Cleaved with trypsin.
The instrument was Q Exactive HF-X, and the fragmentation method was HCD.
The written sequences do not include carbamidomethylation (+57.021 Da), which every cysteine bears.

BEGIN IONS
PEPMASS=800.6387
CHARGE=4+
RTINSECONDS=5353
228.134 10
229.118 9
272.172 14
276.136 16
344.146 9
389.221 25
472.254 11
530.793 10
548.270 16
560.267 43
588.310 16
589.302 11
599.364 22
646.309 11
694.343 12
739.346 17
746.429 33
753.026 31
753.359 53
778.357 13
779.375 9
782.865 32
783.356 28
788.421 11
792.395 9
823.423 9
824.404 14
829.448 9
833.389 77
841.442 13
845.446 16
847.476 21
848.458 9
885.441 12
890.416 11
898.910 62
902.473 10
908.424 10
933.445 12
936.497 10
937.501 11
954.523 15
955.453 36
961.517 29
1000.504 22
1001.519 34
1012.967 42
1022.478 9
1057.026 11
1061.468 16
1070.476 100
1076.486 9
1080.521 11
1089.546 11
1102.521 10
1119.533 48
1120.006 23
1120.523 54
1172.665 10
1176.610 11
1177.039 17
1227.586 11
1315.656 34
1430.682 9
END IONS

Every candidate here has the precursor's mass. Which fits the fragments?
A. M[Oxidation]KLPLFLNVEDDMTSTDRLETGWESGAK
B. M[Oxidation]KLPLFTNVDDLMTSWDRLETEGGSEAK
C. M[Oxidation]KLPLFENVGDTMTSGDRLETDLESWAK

The answer is B.

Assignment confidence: 99%
Identified fragments: 229.118 int(DL) | 276.136 b2 | 344.146 int(DDL) | 389.221 b3 | 472.254 b8-H2O++ | 530.793 b9++ | 548.270 y6 | 588.310 b10++ | 599.364 b5 | 646.309 y12++ | 739.346 y13++ | 746.429 b6 | 778.357 y8 | 782.865 y14++ | 833.389 y15++ | 847.476 b7 | 898.910 y16++ | 955.453 y17++ | 961.517 b8 | 1012.967 y18++ | 1061.468 y19-H2O++ | 1070.476 y19++ | 1120.006 y20++ | 1177.039 y21++